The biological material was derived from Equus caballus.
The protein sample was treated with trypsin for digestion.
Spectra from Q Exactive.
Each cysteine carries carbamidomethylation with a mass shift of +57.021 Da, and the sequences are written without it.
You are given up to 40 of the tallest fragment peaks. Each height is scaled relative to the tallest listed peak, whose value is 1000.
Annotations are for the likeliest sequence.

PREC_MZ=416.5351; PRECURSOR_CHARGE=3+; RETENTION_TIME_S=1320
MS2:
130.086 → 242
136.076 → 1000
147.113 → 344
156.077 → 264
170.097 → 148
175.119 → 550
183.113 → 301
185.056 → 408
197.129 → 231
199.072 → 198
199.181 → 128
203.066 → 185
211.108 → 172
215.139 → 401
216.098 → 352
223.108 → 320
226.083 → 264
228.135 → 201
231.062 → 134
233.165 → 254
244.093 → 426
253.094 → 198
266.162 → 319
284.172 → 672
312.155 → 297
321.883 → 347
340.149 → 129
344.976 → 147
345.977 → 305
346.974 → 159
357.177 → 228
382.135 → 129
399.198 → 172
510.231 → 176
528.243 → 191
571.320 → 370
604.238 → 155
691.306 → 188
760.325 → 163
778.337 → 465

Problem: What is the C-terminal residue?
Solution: Lysine, symbol K.

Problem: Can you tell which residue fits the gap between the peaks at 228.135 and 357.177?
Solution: The difference is 129.042, which corresponds to glutamate (E), residue mass 129.043.

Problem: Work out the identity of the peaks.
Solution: 130.086 = y1-NH3; 136.076 = Y immonium; 147.113 = y1; 211.108 = b2-NH3; 228.135 = b2; 266.162 = y2-H2O; 284.172 = y2; 340.149 = b3-NH3; 357.177 = b3; 382.135 = int(EDH); 399.198 = y3; 510.231 = y4-H2O; 528.243 = y4; 691.306 = y5; 760.325 = y6-H2O; 778.337 = y6

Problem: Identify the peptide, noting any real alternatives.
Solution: LNEISYEDHK (0.99)